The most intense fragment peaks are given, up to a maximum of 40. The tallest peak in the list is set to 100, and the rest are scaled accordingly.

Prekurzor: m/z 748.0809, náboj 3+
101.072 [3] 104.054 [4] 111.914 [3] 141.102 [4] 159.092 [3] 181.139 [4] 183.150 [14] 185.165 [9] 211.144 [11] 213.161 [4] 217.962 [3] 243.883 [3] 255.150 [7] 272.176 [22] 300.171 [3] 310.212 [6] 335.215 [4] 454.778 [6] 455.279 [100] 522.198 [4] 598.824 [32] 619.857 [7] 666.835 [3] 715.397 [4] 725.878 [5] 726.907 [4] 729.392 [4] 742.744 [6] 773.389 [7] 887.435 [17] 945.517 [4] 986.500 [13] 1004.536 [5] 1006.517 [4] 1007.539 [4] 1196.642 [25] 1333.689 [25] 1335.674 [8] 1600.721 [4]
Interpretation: VLMATNR[+6.0201]PDTLDPALMR[+6.0201]PGR[+6.0201]
Probability correct: 90%
PTMs: a heavy SILAC label on R7, a heavy SILAC label on R17 and a heavy SILAC label on R20; Formula: C76[13C]18H162N30O28S2; Calculated monoisotopic mass: 2241.2220 Da; Precursor error: -0.5 ppm; Bond coverage: 5 of 19; From protein: 26S proteasome regulatory subunit 7 (PSMC2, P35998); Location: 317-336; Taxon: Homo sapiens
Interpreted peaks: 181.139: y(1), 335.215: y(3), 455.279: y(8) 2+, 619.857: y(11) 2+, 213.161: b(2), 1004.536: b(9), 1333.689: b(12), 945.517: b(17)-H2O 2+, 185.165: a(2), 104.054: imm. M

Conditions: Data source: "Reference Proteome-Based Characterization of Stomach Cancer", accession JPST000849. Organism of origin: Homo sapiens. Sample details: strain: SNU-1; material: cells; health: stomach cancer; fraction: fraction 7. The protease here was trypsin. Instrument: Q Exactive; fragmentation: HCD.